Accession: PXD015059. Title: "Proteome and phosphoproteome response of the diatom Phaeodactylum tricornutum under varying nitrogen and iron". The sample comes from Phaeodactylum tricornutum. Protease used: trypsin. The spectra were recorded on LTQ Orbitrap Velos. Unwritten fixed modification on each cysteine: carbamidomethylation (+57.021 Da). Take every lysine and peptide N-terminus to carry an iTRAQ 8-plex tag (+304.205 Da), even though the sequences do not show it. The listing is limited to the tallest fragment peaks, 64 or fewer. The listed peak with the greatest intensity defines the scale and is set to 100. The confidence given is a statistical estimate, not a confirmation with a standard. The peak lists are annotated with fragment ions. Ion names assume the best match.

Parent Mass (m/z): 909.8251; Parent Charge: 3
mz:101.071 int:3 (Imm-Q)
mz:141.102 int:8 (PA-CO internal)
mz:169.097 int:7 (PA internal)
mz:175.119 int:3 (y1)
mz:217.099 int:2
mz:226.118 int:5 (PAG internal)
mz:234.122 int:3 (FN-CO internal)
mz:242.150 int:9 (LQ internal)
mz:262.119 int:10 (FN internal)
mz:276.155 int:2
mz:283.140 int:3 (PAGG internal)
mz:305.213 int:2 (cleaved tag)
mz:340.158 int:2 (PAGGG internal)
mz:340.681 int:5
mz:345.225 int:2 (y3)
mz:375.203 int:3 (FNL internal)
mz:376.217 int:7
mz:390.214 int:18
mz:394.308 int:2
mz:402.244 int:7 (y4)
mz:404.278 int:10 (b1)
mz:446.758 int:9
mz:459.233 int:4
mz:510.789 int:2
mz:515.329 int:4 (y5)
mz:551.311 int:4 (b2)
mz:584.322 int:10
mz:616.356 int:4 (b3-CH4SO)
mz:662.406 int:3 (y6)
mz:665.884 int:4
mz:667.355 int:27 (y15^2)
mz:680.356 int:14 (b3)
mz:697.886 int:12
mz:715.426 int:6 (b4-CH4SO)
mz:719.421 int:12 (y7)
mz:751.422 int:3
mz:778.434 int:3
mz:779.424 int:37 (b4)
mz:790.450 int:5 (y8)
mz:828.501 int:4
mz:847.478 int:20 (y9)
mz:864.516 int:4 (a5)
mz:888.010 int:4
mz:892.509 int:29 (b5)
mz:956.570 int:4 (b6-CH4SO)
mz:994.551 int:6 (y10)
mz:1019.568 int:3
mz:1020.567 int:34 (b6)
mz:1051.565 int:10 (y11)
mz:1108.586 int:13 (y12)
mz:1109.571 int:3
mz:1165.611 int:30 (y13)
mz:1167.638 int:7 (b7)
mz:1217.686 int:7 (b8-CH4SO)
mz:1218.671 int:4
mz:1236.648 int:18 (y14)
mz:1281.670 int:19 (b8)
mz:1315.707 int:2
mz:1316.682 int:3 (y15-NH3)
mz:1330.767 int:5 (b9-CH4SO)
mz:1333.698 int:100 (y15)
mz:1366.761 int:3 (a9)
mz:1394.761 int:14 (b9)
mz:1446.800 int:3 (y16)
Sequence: VM(ox)EVLQFNLPAGGGFGAGFIGGLR
Chance of being right: 99%
PTMs: oxidation on M2; Calculated mass: 2726.4521 Da; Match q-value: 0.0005; From protein: EF-hand domain-containing protein (PHATRDRAFT_46364, B7G0Z2); Protein positions: 172-195; Taxon: Phaeodactylum tricornutum; Observed mass: 2726.453 Da; Order not fixed by the main ion series: G22-L23